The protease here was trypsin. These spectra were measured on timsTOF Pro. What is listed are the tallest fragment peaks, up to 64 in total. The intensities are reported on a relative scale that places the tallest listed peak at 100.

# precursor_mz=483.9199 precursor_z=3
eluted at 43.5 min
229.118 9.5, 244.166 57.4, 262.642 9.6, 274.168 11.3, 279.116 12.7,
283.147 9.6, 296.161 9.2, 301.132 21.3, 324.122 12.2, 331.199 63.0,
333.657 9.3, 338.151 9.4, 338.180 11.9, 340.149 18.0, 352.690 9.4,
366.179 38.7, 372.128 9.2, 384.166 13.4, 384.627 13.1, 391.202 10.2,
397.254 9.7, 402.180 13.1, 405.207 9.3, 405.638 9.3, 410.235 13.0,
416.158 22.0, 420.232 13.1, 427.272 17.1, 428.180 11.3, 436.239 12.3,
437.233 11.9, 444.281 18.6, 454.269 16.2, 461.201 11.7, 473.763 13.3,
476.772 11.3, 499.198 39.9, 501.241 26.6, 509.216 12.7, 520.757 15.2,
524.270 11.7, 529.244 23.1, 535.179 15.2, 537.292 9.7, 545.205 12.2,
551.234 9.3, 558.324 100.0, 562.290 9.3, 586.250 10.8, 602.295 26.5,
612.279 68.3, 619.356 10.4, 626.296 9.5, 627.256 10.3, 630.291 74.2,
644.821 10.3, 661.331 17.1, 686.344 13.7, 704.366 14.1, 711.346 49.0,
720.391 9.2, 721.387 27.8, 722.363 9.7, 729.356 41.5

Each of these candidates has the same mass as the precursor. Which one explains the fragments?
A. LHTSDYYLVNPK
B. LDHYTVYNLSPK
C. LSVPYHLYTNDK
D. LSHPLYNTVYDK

B.

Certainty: 0.99
Peak assignments: b2 (229.118) | y2 (244.166) | int(HY) (301.132) | y3 (331.199) | a3 (338.180) | y6-NH3++ (352.690) | b3 (366.179) | int(HYT-H2O) (384.166) | int(HYT) (402.180) | int(DHY) (416.158) | y4 (444.281) | b4 (529.244) | y5 (558.324) | a5 (602.295) | b5-H2O (612.279) | b5 (630.291) | y6-NH3 (704.366) | b6-H2O (711.346) | y6 (721.387) | b6 (729.356)